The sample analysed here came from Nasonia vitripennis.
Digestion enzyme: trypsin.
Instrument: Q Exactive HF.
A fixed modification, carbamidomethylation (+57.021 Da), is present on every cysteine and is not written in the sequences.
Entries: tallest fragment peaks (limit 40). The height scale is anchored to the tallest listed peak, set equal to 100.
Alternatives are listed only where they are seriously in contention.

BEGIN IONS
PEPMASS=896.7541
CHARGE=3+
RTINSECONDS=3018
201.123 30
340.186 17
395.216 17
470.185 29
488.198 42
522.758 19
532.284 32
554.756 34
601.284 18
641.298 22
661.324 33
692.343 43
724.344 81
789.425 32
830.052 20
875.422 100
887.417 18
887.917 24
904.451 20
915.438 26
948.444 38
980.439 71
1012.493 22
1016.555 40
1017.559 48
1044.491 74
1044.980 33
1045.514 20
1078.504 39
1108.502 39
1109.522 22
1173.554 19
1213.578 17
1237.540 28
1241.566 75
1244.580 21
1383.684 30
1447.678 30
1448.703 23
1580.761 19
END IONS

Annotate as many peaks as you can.
y4 = 532.284, y5 = 661.324, y6 = 789.425, y6^2 = 395.216, y7 = 904.451, y9 = 1108.502, y9^2 = 554.756, y10 = 1237.540, y12 = 1447.678, y12^2 = 724.344, y14^2 = 887.417, y16^2 = 980.439, y17^2 = 1044.491, y21^2 = 1244.580, y21^3 = 830.052, b2 = 201.123, b5 = 488.198, b6 = 601.284, b9 = 915.438, b10 = 1078.504, b11 = 1241.566, b14 = 1580.761, y9-64^2 = 522.758, y10-64 = 1173.554, y12-64 = 1383.684, y12-64^2 = 692.343, y16-64^2 = 948.444, y17-64^2 = 1012.493, b5-18 = 470.185, a11 = 1213.578, precursor-64^3 = 875.422, int. PLE = 340.186, y14^2 isotope = 887.917

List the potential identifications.
SLDGDLKGEYYPLEGM[Oxidation]DKETQQR
ID confidence: 0.99
Close rivals: -